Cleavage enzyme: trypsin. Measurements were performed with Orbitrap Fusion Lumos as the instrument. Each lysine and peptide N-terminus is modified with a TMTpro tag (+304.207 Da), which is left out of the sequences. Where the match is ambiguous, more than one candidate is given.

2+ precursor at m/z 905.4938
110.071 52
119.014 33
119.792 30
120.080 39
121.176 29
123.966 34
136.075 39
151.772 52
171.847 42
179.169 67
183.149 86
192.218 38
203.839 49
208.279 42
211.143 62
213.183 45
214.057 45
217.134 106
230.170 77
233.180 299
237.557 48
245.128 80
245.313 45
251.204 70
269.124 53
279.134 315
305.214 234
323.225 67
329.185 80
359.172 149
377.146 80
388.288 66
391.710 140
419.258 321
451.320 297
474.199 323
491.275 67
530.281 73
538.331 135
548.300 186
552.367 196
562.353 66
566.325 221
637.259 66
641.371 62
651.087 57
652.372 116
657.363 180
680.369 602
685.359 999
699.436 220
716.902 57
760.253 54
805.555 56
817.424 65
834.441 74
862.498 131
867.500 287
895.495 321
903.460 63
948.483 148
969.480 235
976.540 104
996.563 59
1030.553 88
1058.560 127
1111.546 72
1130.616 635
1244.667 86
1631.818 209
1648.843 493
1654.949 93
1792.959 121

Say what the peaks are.
451.320 y1 +K, 552.367 y2 +T, 699.436 y3 +F, 862.498 y4 +Y, 976.540 y5 +N, 1130.616 y7 +PG, 1244.667 y8 +N, 419.258 b1 +N, 566.325 b2 +F, 680.369 b3 +N, 834.441 b5 +PG, 948.483 b6 +N, 1111.546 b7 +Y, 538.331 a2, 652.372 a3, 269.124 int NPG, 359.172 int FNP, 120.080 F immonium, 136.075 Y immonium, 305.214 cleaved tag

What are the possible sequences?
* NFNPGNYFTK: 99%

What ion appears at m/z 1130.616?
At m/z 1130.616 the ion is y7, which denotes the last 7 residues (PGNYFTK), charge 1+.